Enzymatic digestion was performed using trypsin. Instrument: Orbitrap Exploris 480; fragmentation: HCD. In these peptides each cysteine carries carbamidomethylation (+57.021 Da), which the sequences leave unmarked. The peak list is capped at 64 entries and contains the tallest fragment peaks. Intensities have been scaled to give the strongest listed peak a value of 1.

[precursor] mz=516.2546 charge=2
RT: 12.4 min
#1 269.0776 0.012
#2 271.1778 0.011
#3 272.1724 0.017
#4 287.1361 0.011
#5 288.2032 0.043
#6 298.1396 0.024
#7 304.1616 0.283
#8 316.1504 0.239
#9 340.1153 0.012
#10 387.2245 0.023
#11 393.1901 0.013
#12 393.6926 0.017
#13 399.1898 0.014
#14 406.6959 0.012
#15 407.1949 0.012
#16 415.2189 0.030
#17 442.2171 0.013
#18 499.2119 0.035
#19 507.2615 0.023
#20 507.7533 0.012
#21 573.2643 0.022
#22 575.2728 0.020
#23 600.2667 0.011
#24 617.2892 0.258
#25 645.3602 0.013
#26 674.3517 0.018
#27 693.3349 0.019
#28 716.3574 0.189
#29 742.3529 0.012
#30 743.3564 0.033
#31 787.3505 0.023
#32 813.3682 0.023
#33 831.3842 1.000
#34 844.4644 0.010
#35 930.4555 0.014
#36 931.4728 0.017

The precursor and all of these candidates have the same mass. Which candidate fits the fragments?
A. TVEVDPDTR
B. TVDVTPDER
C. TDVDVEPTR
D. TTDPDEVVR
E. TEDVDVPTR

B
Looking at matched b and y ions, we get 2 for A, 7 for B, 3 for C, 1 for D and 1 for E.

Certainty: high, 99%
Peak labels:
- y2-NH3, 287.1361
- b3-H2O, 298.1396
- y2, 304.1616
- b3, 316.1504
- a4, 387.2245
- y7-H2O²⁺, 407.1949
- b4, 415.2189
- y4-NH3, 499.2119
- y5-NH3, 600.2667
- y5, 617.2892
- y6, 716.3574
- y7-H2O, 813.3682
- y7, 831.3842
- y8, 930.4555